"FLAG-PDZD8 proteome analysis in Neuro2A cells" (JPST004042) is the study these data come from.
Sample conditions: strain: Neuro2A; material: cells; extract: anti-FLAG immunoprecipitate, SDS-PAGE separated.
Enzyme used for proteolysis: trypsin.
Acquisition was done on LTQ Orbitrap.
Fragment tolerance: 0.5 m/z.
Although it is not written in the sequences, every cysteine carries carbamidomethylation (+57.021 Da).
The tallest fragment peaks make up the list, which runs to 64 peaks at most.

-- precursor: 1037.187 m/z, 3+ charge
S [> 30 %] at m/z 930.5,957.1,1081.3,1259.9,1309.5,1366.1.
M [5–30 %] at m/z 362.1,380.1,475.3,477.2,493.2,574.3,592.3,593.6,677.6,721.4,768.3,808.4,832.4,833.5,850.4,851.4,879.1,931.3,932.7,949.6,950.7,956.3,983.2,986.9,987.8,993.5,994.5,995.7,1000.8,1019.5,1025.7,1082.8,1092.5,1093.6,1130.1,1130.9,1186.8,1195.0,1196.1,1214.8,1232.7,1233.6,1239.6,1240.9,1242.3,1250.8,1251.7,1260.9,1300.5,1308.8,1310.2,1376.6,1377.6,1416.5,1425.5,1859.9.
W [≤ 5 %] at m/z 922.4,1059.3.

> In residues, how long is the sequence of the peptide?
Residues: 27.

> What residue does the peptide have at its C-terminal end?
That is lysine (K).

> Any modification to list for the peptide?
None to report.

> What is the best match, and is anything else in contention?
ELHLVEEVSTLPKEEHFVGQMSLSENK, 99%

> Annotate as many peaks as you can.
477.2 is y4, 808.4 is y7, 993.5 is y9, 1092.5 is y10, 1239.6 is y11, 1376.6 is y12, 1859.9 is y16, 930.5 is y16^2, 986.9 is y17^2, 1081.3 is y19^2, 1130.9 is y20^2, 1195.0 is y21^2, 1259.9 is y22^2, 1309.5 is y23^2, 1366.1 is y24^2, 380.1 is b3, 493.2 is b4, 592.3 is b5, 721.4 is b6, 850.4 is b7, 949.6 is b8, 1059.3 is b18^2, 362.1 is b3-H2O, 574.3 is b5-H2O, 832.4 is b7-H2O, 1019.5 is b9-NH3, 1232.7 is b11-H2O, 950.7 is b25^3 or y25-H2O^3, 1000.8 is b17-H2O^2 or b17-NH3^2, 1250.8 is b11 or y22-H2O^2, 833.5 is b7-H2O isotope, 851.4 is b7 isotope, 994.5 is y9 isotope, 1093.6 is y10 isotope, 1233.6 is b11-H2O isotope, 1377.6 is y12 isotope